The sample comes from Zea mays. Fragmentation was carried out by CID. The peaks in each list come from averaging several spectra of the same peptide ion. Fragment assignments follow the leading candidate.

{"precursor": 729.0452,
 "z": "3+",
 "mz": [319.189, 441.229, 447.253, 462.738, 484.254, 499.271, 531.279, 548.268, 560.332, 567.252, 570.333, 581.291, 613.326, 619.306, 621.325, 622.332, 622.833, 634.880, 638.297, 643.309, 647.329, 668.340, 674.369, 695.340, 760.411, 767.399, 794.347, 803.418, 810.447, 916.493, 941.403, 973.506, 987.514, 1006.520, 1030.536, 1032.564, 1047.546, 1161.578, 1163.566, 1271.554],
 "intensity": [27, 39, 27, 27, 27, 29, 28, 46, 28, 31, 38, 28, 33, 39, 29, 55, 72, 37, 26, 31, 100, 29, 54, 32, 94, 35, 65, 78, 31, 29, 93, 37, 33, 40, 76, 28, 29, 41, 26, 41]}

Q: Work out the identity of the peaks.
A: 319.189 [y3], 447.253 [y4], 560.332 [y5], 674.369 [y6], 803.418 [y7], 916.493 [y8], 973.506 [y9], 1030.536 [y10], 1161.578 [y11], 581.291 [y11++], 548.268 [b5], 647.329 [b6], 760.411 [b7], 1006.520 [b9-H2O]

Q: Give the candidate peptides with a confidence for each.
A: IAYAEVLYTMGGLENLQTAK (confidence 99%)

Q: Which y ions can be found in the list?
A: y3, y4, y5, y6, y7, y8, y9, y10 and y11.

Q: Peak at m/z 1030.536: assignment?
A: Assignment for m/z 1030.536: y10, i.e. the last 10 residues (GGLENLQTAK), charge 1+.